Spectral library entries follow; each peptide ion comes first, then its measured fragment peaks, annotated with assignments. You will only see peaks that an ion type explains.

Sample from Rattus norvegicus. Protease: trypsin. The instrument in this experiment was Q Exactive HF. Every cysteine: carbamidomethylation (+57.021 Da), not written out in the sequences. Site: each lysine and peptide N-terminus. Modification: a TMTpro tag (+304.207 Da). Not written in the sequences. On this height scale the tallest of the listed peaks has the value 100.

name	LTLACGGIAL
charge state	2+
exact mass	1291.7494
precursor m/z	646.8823
#m/z	Relative intensity	label
115.050	1	int. GG
143.118	5	int. GI-CO
171.113	1	int. GI
185.128	3	y2-H2O
203.139	12	y2
218.059	5	int. CG
228.134	2	int. GGI
232.075	2	int. AC
275.081	14	int. CGG
299.171	1	int. GGIA
305.215	2	tag ion
346.118	2	int. ACGG
390.304	3	a1
418.299	14	b1
501.336	5	b2-H2O
519.346	22	b2
604.436	4	a3
614.420	13	b3-H2O
632.430	48	b3
675.473	3	a4
685.456	1	b4-H2O
703.467	77	b4
835.503	5	a5
863.498	13	b5
920.519	18	b6
949.546	6	a7
977.541	100	b7
1062.630	3	a8
1090.626	3	b8
//
Est. probability: 0.99

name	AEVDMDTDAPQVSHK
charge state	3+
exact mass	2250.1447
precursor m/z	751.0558
#m/z	Relative intensity	label
110.071	14	imm. H
198.124	7	int. PQ-CO
199.071	4	int. DT-H2O
217.082	5	int. DT
225.098	4	int. SH
226.119	32	int. PQ
247.075	7	int. DM
297.156	3	int. APQ
305.214	11	tag ion
314.098	4	int. DTD-H2O
325.187	10	int. PQV
332.109	4	int. DTD
362.102	6	int. DMD
376.251	12	b1
412.219	5	int. PQVS
451.320	52	y1
463.149	3	int. DMDT
505.294	25	b2
549.278	3	int. PQVSH
576.368	3	a3
588.379	59	y2
604.363	30	b3
657.401	6	y3-H2O
675.411	91	y3
719.390	84	b4
774.479	42	y4
850.430	31	b5
885.511	14	y5-NH3
902.538	11	y5
965.457	45	b6
981.579	4	y6-H2O
999.591	100	y6
1048.494	6	b7-H2O
1052.617	3	y7-H2O
1066.505	14	b7
1070.628	27	y7
1163.521	12	b8-H2O
1181.532	81	b8
1185.654	5	y8
1224.574	6	a9
1234.559	8	b9-H2O
1252.569	71	b9
1286.705	8	y9
1477.680	5	b11
1576.748	4	b12
2251.151	35	precursor
//
Est. probability: 0.99